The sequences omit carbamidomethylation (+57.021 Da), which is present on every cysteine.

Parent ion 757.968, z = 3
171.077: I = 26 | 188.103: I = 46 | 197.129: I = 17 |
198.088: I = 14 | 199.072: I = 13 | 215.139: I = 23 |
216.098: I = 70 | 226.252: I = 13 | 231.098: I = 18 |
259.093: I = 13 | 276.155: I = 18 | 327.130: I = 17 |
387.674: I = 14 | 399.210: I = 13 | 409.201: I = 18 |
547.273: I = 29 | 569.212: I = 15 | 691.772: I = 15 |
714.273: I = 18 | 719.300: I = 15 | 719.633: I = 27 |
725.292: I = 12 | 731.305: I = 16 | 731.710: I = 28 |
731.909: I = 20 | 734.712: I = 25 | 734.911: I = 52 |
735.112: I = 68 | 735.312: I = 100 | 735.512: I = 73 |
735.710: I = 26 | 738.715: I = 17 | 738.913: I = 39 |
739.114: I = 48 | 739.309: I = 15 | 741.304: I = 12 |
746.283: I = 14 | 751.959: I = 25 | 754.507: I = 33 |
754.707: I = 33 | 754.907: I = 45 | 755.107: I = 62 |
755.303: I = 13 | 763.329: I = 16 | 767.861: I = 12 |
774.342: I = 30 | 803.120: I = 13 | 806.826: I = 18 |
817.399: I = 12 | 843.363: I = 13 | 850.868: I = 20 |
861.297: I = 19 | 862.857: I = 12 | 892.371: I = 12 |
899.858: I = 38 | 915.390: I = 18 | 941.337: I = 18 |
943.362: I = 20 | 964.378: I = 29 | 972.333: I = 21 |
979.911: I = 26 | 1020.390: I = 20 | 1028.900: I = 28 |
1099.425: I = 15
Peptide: NTEEGEMVNNNVS[Phospho]PMM[Oxidation]HSR
Certainty: weak, 50%
Alternatives: NTEEGEMVNNNVS[Phospho]PM[Oxidation]MHSR [weak, 45%]
Precursor neutral mass: 2270.882 Da
Peak identities (top candidate): 399.210 y3, 774.342 y6, 387.674 y6^2, 941.337 y7, 691.772 y11^2, 741.304 y12^2, 806.826 y13^2, 899.858 y15^2, 964.378 y16^2, 1028.900 y17^2, 216.098 b2, 843.363 y7-H3PO4, 569.212 y9-NH3^2, 850.868 y15-H3PO4^2, 915.390 y16-H3PO4^2, 979.911 y17-H3PO4^2, 1020.390 y17-NH3^2, 198.088 b2-H2O, 199.072 b2-NH3, 327.130 b3-H2O, 188.103 a2, 751.959 parent-H2O^3

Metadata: organism=Arabidopsis thaliana. Digestion was done with trypsin. Note that the data were acquired on Q Exactive with HCD fragmentation.